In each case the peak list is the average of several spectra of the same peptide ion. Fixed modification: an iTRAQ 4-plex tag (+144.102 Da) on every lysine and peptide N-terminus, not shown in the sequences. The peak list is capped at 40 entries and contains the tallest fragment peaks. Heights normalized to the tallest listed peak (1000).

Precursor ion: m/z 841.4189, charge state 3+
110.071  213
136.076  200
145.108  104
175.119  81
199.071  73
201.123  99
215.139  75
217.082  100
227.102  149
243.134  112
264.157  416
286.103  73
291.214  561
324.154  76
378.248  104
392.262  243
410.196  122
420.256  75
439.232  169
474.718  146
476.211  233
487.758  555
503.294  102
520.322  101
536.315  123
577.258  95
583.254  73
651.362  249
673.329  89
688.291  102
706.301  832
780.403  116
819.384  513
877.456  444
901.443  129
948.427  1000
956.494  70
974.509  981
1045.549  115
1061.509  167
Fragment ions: y1 291.214 | y2 392.262 | y3 520.322 | y4 651.362 | y5 780.403 | y6 877.456 | y6(2+) 439.232 | y7 974.509 | y7(2+) 487.758 | y8 1045.549 | b3 476.211 | b4 577.258 | b5 706.301 | b6 819.384 | b7 948.427 | b8 1061.509 | y3-17 503.294 | y7-18 956.494 | b5-18 688.291 | int. DT-18 199.071 | int. LS 201.123 | int. EI-28 215.139 | int. DT 217.082 | int. PE 227.102 | int. EI 243.134 | int. PPE 324.154 | int. PPEMQ 583.254 | whole tag 145.108
Candidates, best first:
1. SEDTEIELSSELAPPEMQTK, 99%
PTMs: only the fixed ones
Theoretical neutral mass: 2521.2349 Da
Matched intensity: 81%
Order not shown by the fragments: S1-D3, S9-L12

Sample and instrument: The sample was sourced from Plasmodium falciparum. Fragmentation by HCD.